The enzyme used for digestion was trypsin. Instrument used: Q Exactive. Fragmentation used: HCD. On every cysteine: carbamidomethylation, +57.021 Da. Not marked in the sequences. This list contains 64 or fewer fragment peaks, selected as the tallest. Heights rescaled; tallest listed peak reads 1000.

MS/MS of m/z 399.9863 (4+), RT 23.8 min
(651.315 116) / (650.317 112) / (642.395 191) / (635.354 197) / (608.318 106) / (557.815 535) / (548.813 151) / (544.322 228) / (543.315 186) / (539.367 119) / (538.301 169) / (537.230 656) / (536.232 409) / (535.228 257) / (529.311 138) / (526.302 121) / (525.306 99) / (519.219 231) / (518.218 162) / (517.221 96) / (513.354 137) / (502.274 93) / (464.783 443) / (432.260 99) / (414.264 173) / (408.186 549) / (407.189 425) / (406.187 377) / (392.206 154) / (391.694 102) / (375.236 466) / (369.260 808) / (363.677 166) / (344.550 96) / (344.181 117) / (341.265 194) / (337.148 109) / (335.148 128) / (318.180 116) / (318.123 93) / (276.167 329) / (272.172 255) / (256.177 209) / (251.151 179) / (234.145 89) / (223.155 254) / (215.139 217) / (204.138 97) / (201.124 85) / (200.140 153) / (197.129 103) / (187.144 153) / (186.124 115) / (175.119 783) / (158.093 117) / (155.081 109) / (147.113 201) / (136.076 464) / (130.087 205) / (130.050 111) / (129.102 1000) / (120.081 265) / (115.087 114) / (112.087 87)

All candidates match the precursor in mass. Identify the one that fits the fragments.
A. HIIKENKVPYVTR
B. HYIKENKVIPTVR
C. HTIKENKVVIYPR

Candidate A: HIIKENKVPYVTR. Looking at matched b and y ions, we get 8 for A, 2 for B and 3 for C.

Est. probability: 99%
Labelled peaks:
112.087	immonium R-NH3
136.076	immonium Y
158.093	y1-NH3+
175.119	y1+
223.155	a2+
251.151	b2+
276.167	y2+
318.180	y5++
375.236	y3+
432.260	b7++
538.301	y4+
635.354	y5+